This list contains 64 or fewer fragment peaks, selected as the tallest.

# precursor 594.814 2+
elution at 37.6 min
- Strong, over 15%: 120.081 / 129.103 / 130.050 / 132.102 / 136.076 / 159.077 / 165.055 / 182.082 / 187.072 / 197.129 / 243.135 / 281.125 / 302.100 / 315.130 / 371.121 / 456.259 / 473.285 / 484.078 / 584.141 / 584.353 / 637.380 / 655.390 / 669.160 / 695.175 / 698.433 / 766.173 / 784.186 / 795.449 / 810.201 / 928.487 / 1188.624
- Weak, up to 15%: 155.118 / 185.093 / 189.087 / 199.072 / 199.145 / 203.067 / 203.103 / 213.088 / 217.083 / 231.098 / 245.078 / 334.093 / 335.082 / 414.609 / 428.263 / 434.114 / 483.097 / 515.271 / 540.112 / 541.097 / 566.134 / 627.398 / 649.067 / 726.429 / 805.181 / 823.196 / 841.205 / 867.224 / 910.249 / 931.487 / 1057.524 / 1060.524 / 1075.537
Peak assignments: 132.102 [y1], 928.487 [b9], 243.135 [y2-H2O], 1188.624 [precursor], 456.259 [b4], 584.353 [b5], 655.390 [b6], 637.380 [b6-H2O], 698.433 [a7], 795.449 [b8-H2O], 726.429 [b7], 1057.524 [b10], 428.263 [a4], 627.398 [a6]
Ranking:
1. REAVKAASDEL (secure, 99%)
Modified residues: none; Chemical formula: C49H85N15O19; Monoisotopic mass: 1187.6146 Da; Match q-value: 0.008; Source protein: Vinculin (VCL, P18206); Order taken from the database: R1-V4, S8-D9

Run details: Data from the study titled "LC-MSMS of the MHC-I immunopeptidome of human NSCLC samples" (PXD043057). The sample is from Homo sapiens. Take into account that no protease digestion was applied to these peptides. Instrument for these spectra: orbitrap.